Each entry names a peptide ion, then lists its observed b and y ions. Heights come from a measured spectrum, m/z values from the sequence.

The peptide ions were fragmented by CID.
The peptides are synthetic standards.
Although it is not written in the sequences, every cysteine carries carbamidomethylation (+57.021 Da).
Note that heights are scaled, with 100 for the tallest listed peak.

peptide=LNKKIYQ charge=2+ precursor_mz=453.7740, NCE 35
mz[147.076]=25 [y1]
mz[228.134]=20 [b2]
mz[242.666]=2 [b4^2]
mz[276.163]=2 [y4^2]
mz[310.140]=29 [y2]
mz[340.211]=4 [y5^2]
mz[356.229]=6 [b3]
mz[380.739]=10 [b6^2]
mz[397.232]=100 [y6^2]
mz[423.224]=11 [y3]
mz[484.324]=8 [b4]
mz[551.319]=31 [y4]
mz[597.408]=28 [b5]
mz[679.414]=65 [y5]
mz[760.472]=55 [b6]
mz[793.457]=11 [y6]

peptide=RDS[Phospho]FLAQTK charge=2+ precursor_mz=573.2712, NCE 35
mz[248.160]=56 [y2]
mz[272.135]=100 [b2]
mz[350.147]=1 [b5^2]
mz[376.219]=22 [y3]
mz[385.665]=4 [b6^2]
mz[437.707]=2 [y7^2]
mz[439.134]=13 [b3]
mz[447.256]=74 [y4]
mz[449.695]=1 [b7^2]
mz[495.221]=4 [y8^2]
mz[500.218]=9 [b8^2]
mz[560.340]=26 [y5]
mz[586.202]=3 [b4]
mz[699.286]=62 [b5]
mz[707.409]=98 [y6]
mz[770.323]=51 [b6]
mz[874.407]=58 [y7]
mz[898.382]=65 [b7]
mz[989.434]=4 [y8]
mz[999.430]=9 [b8]

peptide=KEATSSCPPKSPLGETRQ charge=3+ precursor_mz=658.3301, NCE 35
mz[258.145]=2 [b2]
mz[329.182]=1 [b3]
mz[400.717]=6 [y7^2]
mz[404.225]=15 [y3]
mz[430.230]=2 [b4]
mz[444.233]=5 [y8^2]
mz[508.280]=1 [y9^2]
mz[517.262]=1 [b5]
mz[533.268]=2 [y4]
mz[543.766]=2 [b10^2]
mz[556.807]=2 [y10^2]
mz[587.282]=15 [b11^2]
mz[590.289]=13 [y5]
mz[604.294]=4 [b6]
mz[605.333]=28 [y11^2]
mz[635.808]=2 [b12^2]
mz[685.348]=4 [y12^2]
mz[692.350]=2 [b13^2]
mz[703.373]=5 [y6]
mz[728.864]=5 [y13^2]
mz[764.324]=14 [b7]
mz[772.380]=13 [y14^2]
mz[785.383]=9 [b15^2]
mz[800.426]=37 [y7]
mz[822.904]=17 [y15^2]
mz[858.423]=71 [y16^2]
mz[861.377]=3 [b8]
mz[887.458]=24 [y8]
mz[913.957]=11 [b17^2]
mz[922.944]=100 [y17^2]
mz[1015.553]=2 [y9]
mz[1086.525]=6 [b10]
mz[1112.606]=3 [y10]
mz[1209.659]=4 [y11]

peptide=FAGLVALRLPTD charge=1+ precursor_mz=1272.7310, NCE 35
mz[488.287]=2 [b5]
mz[559.324]=5 [b6]
mz[601.330]=7 [y5]
mz[672.408]=9 [b7]
mz[714.414]=4 [y6]
mz[785.452]=9 [y7]
mz[828.509]=100 [b8]
mz[884.520]=4 [y8]
mz[941.593]=42 [b9]
mz[997.604]=5 [y9]
mz[1038.646]=2 [b10]
mz[1054.625]=20 [y10]
mz[1125.663]=16 [y11]
mz[1139.693]=40 [b11]

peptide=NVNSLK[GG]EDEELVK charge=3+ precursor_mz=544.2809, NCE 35
mz[214.119]=6 [b2]
mz[359.265]=1 [y3]
mz[385.711]=3 [b6^2]
mz[431.214]=11 [y7^2]
mz[450.233]=2 [b7^2]
mz[488.308]=3 [y4]
mz[528.278]=2 [b5]
mz[552.283]=7 [y8^2]
mz[572.267]=3 [b9^2]
mz[608.825]=3 [y9^2]
mz[617.350]=2 [y5]
mz[652.341]=4 [y10^2]
mz[693.331]=1 [b11^2]
mz[709.362]=100 [y11^2]
mz[732.377]=5 [y6]
mz[742.865]=1 [b12^2]
mz[758.896]=7 [y12^2]
mz[770.416]=16 [b6]
mz[861.420]=12 [y7]

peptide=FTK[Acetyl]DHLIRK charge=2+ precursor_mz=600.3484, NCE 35
mz[249.123]=4 [b2]
mz[303.214]=24 [y2]
mz[333.724]=3 [y5^2]
mz[336.161]=3 [b5^2]
mz[391.238]=2 [y6^2]
mz[416.298]=35 [y3]
mz[419.229]=4 [b3]
mz[449.245]=4 [b7^2]
mz[476.290]=27 [y7^2]
mz[526.814]=99 [y8^2]
mz[529.382]=21 [y4]
mz[534.256]=48 [b4]
mz[666.441]=100 [y5]
mz[671.315]=9 [b5]
mz[781.468]=25 [y6]
mz[784.399]=22 [b6]
mz[897.483]=23 [b7]
mz[951.573]=15 [y7]
mz[1052.621]=6 [y8]
mz[1053.584]=9 [b8]

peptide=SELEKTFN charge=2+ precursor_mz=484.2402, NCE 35
mz[217.082]=57 [b2]
mz[255.140]=1 [y4^2]
mz[280.129]=3 [y2]
mz[330.166]=16 [b3]
mz[344.679]=5 [b6^2]
mz[376.203]=17 [y6^2]
mz[381.177]=3 [y3]
mz[418.213]=8 [b7^2]
mz[440.724]=11 [y7^2]
mz[459.209]=13 [b4]
mz[509.272]=16 [y4]
mz[587.304]=5 [b5]
mz[638.314]=30 [y5]
mz[688.351]=4 [b6]
mz[751.398]=100 [y6]
mz[835.420]=20 [b7]

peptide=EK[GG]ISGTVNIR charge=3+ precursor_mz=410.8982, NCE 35
mz[175.119]=4 [y1]
mz[201.627]=8 [y3^2]
mz[243.140]=23 [b3^2]
mz[251.161]=23 [y4^2]
mz[288.203]=12 [y2]
mz[301.685]=10 [y5^2]
mz[330.195]=6 [y6^2]
mz[365.690]=10 [b6^2]
mz[372.188]=72 [b2]
mz[373.711]=54 [y7^2]
mz[402.246]=100 [y3]
mz[430.253]=6 [y8^2]
mz[472.246]=6 [b8^2]
mz[485.272]=80 [b3]
mz[501.314]=35 [y4]
mz[528.788]=4 [b9^2]
mz[551.322]=5 [y9^2]
mz[572.304]=2 [b4]
mz[602.362]=4 [y5]
mz[629.325]=2 [b5]
mz[659.383]=2 [y6]
mz[730.373]=9 [b6]
mz[746.416]=1 [y7]

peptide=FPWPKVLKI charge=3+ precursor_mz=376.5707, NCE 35
mz[132.102]=3 [y1]
mz[236.678]=7 [y4^2]
mz[245.128]=8 [b2]
mz[260.197]=3 [y2]
mz[300.726]=2 [y5^2]
mz[328.681]=4 [b5^2]
mz[349.252]=9 [y6^2]
mz[431.208]=2 [b3]
mz[434.758]=7 [b7^2]
mz[442.292]=36 [y7^2]
mz[472.349]=4 [y4]
mz[490.818]=100 [y8^2]
mz[498.805]=15 [b8^2]
mz[656.355]=3 [b5]
mz[697.497]=13 [y6]
mz[868.508]=1 [b7]